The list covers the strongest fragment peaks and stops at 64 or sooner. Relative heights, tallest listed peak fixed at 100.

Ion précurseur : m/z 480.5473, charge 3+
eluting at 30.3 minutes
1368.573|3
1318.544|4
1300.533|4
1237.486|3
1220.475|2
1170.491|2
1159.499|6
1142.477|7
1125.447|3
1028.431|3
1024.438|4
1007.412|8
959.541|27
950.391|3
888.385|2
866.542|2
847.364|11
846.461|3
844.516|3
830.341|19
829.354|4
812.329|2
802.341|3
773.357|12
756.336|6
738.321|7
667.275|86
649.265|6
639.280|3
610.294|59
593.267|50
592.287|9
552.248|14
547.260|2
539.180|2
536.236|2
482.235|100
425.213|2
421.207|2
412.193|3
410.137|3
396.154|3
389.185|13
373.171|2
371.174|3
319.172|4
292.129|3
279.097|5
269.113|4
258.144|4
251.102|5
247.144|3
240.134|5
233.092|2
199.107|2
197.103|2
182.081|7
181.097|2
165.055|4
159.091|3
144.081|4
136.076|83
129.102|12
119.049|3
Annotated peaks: {"182.081": "y1", "269.113": "y2", "425.213": "y3", "482.235": "y4", "610.294": "y5", "773.357": "y6", "888.385": "y7", "258.144": "b2", "389.185": "b3", "552.248": "b4", "667.275": "b5", "830.341": "b6", "251.102": "y2-H2O", "592.287": "y5-H2O", "593.267": "y5-NH3", "756.336": "y6-NH3", "240.134": "b2-H2O", "371.174": "b3-H2O", "649.265": "b5-H2O", "812.329": "b6-H2O", "639.280": "a5", "802.341": "a6", "279.097": "internal YD", "292.129": "internal YQ", "410.137": "internal MYD", "539.180": "internal EMYD", "136.076": "immonium Y"}
Leading candidate: KEMYDYQGRSY (confidence 0.99)
Mods: none
Formula: C63H90N16O21S
Monoisotopic mass: 1438.6187 Da
Error: +0.9 ppm
Matched intensity: 75%
Bonds covered: 9 of 10
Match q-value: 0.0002
Protein: Pre-mRNA-processing factor 17 (CDC40, O60508)
Organism: Homo sapiens

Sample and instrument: Origin (species): Homo sapiens. Recorded for this sample: strain: C8166; material: T cell line cells; treatment: uninfected; extract: HLA class I-bound peptides (W6/32 immunoprecipitation). Protease treatment was omitted before the peptides were measured. The data come from Orbitrap Fusion Lumos.